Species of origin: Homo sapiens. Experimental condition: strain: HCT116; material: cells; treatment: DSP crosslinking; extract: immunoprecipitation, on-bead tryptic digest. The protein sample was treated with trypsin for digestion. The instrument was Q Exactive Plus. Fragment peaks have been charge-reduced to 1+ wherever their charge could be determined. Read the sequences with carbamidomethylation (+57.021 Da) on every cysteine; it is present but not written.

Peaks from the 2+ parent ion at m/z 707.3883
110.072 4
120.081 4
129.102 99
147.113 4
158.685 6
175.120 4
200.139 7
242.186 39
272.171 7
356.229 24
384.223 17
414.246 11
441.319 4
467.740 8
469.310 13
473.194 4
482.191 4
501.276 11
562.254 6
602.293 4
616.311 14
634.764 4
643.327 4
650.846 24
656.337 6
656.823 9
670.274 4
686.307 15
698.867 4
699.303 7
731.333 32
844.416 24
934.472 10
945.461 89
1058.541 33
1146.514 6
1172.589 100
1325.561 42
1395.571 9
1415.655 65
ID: LKNITLDDASAPR (99%)
Mods: none; Chemical formula: C60H104N18O21; Theoretical neutral mass: 1412.7623 Da; Mass error: -0.2 ppm; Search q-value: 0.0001; Source protein: Cold shock domain-containing protein E1 (CSDE1, O75534); Position in protein: 757-769; Measured neutral mass: 1412.762 Da; Residues the ladder does not order: A9-A11
Fragment annotation:
y1 +R	175.12
y2 +P	272.17
y5 +ASA	501.28
y6 +D	616.31
y7 +D	731.33
y8 +L	844.42
y9 +T	945.46
y10 +I	1058.54
y11 +N	1172.59
y12 2+ +K	650.85
b2 +LK	242.19
b3 +N	356.23
b4 +I	469.31
a4	441.32
precursor-NH3 2+	698.87